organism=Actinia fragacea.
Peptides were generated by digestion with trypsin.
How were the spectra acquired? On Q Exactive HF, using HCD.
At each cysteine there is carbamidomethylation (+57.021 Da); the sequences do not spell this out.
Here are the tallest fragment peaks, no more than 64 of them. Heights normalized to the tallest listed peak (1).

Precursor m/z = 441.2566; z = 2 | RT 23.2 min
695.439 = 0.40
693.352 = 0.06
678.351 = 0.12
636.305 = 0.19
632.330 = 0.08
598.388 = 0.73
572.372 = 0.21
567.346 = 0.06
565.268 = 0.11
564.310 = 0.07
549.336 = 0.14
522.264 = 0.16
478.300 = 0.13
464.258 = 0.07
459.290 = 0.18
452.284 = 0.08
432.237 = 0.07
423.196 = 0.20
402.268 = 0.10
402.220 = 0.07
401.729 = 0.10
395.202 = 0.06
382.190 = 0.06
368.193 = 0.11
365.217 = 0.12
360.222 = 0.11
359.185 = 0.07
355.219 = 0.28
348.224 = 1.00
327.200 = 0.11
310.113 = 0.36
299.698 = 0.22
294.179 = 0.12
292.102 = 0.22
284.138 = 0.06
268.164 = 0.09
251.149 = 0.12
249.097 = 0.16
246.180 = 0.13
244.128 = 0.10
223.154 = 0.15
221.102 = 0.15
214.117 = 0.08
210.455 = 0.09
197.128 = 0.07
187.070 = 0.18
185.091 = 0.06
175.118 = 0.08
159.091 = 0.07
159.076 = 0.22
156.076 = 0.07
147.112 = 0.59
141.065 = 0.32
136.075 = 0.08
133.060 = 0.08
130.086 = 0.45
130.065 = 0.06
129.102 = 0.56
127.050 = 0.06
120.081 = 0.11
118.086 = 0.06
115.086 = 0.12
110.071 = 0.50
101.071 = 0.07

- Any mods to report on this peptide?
  No reportable modification.

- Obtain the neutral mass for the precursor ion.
  The expression (m/z − 1.00728) × 2 evaluates to 880.499 Da.

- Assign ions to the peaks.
  129.102: y(1)-H2O+
130.086: y(1)-NH3+
147.112: y(1)+
159.076: a(2)+
187.070: b(2)+
268.164: int. PVA
294.179: int. PPV
299.698: y(6)++
348.224: y(7)++
365.217: int. PPVA
402.268: y(4)+
452.284: int. PVALA
478.300: int. PPVAL
549.336: int. PPVALA
598.388: y(6)+
695.439: y(7)+

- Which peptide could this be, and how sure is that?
  ADPPVALAK (95%)

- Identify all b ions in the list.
  b2.

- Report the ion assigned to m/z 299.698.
  You are looking at y(6)++ at m/z 299.698, which corresponds to the last 6 residues (PVALAK), charge 2+.